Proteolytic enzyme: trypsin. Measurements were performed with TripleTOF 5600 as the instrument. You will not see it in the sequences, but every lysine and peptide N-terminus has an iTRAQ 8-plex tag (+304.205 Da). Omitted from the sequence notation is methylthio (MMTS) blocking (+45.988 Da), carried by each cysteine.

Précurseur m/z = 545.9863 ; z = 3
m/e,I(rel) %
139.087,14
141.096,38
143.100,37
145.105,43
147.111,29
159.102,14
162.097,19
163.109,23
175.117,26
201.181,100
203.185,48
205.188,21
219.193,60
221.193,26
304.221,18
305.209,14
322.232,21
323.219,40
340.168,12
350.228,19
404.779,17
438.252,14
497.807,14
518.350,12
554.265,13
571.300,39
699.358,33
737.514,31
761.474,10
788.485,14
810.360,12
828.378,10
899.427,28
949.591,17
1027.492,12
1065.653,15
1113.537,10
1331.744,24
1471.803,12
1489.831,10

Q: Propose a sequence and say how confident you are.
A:
1. KAEGAPNQGR (confidence 99%)

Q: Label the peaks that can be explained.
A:
y5 571.300
y7 699.358
b1 737.514
y9 899.427
y1 175.117
b2²⁺ 404.779
b5 1065.653
b4²⁺ 497.807
y5-NH3 554.265

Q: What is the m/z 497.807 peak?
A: Ion b4²⁺ is the peak at m/z 497.807: the first 4 residues (KAEG), charge 2+.

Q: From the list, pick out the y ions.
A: y1, y5, y7 and y9.